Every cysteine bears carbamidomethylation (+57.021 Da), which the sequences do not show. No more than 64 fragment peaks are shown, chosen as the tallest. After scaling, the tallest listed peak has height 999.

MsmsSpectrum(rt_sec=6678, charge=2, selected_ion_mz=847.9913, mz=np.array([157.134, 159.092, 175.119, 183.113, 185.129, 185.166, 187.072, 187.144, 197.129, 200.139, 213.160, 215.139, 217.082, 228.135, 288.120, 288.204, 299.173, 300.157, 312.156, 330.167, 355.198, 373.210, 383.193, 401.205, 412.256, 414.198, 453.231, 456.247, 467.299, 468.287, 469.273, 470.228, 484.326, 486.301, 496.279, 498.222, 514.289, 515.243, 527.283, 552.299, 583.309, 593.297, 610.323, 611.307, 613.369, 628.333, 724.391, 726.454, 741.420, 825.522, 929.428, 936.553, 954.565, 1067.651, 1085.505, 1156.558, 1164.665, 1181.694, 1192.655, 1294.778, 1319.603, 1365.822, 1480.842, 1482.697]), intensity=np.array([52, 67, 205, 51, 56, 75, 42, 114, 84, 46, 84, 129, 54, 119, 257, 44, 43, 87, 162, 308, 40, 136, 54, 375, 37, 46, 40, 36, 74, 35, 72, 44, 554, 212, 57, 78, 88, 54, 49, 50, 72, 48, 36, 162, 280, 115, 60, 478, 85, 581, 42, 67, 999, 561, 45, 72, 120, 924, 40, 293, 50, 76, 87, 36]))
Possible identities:
  LTDALNLEVIEPVLR - 99%
Modified residues: none; Precursor mass error: +3.9 ppm; Share of listed intensity explained: 88%; From protein: Uncharacterized protein (A0A8R2AQD5); Organism: Bombyx mori
What each peak is:
| m/z | ion |
|---|---|
| 175.119 | y(1) |
| 288.204 | y(2) |
| 484.326 | y(4) |
| 613.369 | y(5) |
| 726.454 | y(6) |
| 825.522 | y(7) |
| 954.565 | y(8) |
| 1067.651 | y(9) |
| 1181.694 | y(10) |
| 1294.778 | y(11) |
| 1365.822 | y(12) |
| 1480.842 | y(13) |
| 215.139 | b(2) |
| 330.167 | b(3) |
| 401.205 | b(4) |
| 514.289 | b(5) |
| 628.333 | b(6) |
| 741.420 | b(7) |
| 467.299 | y(4)-NH3 |
| 936.553 | y(8)-H2O |
| 469.273 | y(8)-NH3^2+ |
| 1164.665 | y(10)-NH3 |
| 197.129 | b(2)-H2O |
| 312.156 | b(3)-H2O |
| 383.193 | b(4)-H2O |
| 496.279 | b(5)-H2O |
| 610.323 | b(6)-H2O |
| 611.307 | b(6)-NH3 |
| 724.391 | b(7)-NH3 |
| 187.144 | a(2) |
| 373.210 | a(4) |
| 157.134 | AL-CO internal |
| 185.129 | AL internal |
| 185.166 | VI-CO internal |
| 187.072 | DA internal |
| 200.139 | LN-CO internal |
| 213.160 | VI internal |
| 217.082 | TD internal |
| 228.135 | LN internal |
| 288.120 | TDA internal |
| 299.173 | ALN internal |
| 300.157 | DAL internal |
| 412.256 | ALNL internal |
| 414.198 | DALN internal |
| 456.247 | NLEV internal |

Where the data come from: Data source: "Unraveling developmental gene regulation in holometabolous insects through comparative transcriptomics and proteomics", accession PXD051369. Material from Bombyx mori was analysed. The peptides result from digestion with trypsin. MS2 spectra: HCD, acquired on Orbitrap Exploris 480.